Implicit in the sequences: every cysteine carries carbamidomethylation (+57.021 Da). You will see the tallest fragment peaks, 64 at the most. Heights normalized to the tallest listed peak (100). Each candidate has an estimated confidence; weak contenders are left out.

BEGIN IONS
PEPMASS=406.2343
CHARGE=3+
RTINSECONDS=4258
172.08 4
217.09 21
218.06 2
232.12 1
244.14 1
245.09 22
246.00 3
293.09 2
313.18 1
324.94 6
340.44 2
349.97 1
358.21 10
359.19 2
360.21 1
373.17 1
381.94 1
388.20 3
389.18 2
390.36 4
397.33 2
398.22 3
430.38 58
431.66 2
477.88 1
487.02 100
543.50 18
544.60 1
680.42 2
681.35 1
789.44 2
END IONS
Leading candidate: MILPFKPSGAR
Certainty: firm
Mass error: +1.0 ppm | Explained intensity: 85% | Bond coverage: 4 of 10 | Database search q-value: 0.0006 | From protein: Protein involved in sex pheromone biosynthesis (HNR31_003673, A0A7W0C128) | Position in protein: 52-62 | Taxon: Thermaerobacillus caldiproteolyticus | Observed mass: 1215.681 Da
Marked peaks:
m/z 217.09: a2
m/z 245.09: b2
m/z 324.94: y9^3+
m/z 358.21: b3
m/z 359.19: b3 iso1
m/z 390.36: y4
m/z 430.38: y8^2+
m/z 487.02: y9^2+
m/z 543.50: y10^2+

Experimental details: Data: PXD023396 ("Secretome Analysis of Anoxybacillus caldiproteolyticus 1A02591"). The sample material stems from Thermaerobacillus caldiproteolyticus. Sample details: strain: 1A02591; material: culture supernatant (secretome); medium: casein medium (0.3% casein, 0.2% yeast extract, artificial seawater, pH 7.5); time: 12 h growth at 55°C; extract: TCA/acetone precipitated proteins, trypsin digest; genome: JAEILW000000000. Digestion of the proteins employed trypsin. Recorded with CID fragmentation (instrument: LTQ Orbitrap Elite). Low-resolution MS/MS; allow 0.5 m/z on fragment masses.